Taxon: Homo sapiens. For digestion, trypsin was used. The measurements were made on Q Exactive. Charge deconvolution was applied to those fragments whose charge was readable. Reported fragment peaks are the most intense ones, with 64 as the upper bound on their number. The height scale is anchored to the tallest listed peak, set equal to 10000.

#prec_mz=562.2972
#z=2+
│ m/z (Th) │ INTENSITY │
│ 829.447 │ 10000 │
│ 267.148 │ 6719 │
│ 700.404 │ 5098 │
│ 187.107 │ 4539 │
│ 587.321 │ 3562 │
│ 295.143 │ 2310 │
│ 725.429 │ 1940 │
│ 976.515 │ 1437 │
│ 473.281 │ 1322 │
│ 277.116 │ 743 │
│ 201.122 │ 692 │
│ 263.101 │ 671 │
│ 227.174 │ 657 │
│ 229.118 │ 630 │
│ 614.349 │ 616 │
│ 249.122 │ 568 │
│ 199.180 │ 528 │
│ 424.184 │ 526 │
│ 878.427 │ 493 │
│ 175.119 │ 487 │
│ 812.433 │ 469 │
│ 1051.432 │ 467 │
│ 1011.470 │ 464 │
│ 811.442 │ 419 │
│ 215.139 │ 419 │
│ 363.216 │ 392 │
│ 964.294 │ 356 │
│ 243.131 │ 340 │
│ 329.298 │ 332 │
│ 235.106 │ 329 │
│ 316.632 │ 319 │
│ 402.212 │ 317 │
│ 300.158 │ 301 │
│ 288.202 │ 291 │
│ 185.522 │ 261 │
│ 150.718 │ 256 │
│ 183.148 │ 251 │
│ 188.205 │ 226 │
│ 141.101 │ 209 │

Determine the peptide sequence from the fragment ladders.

The precursor at m/z 562.2972, charge 2+, has a neutral mass of 1122.580 Da.

Beginning at water plus a proton (19.018), read the y ions from the C-terminus:
y1 175.119: +156.101 = R
y2 288.202: +113.083 = L/I
y4 473.281: +185.079 = perhaps A + N, or G + Q (order unknown)
y5 587.321: +114.040 = N
y6 700.404: +113.083 = L/I
y7 829.447: +129.043 = E
y8 976.515: +147.068 = F
Delta (MH+ - last y): 147.07 = F

b ions, from the N-terminus, starting at a proton (1.007):
b2 295.143: +294.136 = maybe F + F
b3 424.184: +129.041 = E

Sequence with mass gaps: FFELN{185.079}LR. Read L as L or I.

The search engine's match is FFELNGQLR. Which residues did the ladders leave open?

GQ accounts for the 185.079 gap (calc. 185.080).
Total: 1122.582 Da calculated, 1122.580 Da from the precursor.

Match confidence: 99%
Marked peaks: y7 at 829.447, a2 at 267.148, y6 at 700.404, y5 at 587.321, b2 at 295.143, y8 at 976.515, y4 at 473.281, FE internal at 277.116, FE-CO internal at 249.122, b3 at 424.184, y1 at 175.119, y7-H2O at 811.442, EL-CO internal at 215.139, EL internal at 243.131, y2 at 288.202